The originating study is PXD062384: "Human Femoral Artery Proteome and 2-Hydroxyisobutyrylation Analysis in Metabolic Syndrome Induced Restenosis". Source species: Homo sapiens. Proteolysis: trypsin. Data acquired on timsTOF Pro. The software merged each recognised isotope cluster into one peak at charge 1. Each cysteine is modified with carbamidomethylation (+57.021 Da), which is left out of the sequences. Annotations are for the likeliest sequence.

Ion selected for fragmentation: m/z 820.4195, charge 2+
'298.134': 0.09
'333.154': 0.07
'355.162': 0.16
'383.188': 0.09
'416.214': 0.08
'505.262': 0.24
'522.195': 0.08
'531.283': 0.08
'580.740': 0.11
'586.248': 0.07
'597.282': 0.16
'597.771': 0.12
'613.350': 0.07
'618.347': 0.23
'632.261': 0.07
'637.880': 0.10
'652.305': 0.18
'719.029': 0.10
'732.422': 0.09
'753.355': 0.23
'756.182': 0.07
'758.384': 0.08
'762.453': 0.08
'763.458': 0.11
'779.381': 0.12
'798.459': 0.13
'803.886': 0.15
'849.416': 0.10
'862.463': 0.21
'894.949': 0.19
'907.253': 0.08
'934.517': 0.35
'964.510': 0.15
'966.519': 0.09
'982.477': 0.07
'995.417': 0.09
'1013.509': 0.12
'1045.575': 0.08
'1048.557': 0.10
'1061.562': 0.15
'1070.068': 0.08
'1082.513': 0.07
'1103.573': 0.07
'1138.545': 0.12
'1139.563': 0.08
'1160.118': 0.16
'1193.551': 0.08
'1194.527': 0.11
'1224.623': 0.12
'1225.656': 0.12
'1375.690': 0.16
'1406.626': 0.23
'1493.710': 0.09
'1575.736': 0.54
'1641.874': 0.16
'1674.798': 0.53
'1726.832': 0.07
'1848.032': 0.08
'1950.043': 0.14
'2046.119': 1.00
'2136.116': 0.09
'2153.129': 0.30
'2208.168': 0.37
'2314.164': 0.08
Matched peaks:
m/z 416.214: b5
m/z 505.262: y5
m/z 531.283: y10^2
m/z 618.347: y6
m/z 862.463: y8
m/z 1061.562: y10
m/z 1224.623: y11
m/z 1493.710: b15
Likeliest peptide: SLGSAYQAMILGVDSK
Probability: 0.80
Could also be: none in contention
Measured neutral mass: 1638.824 Da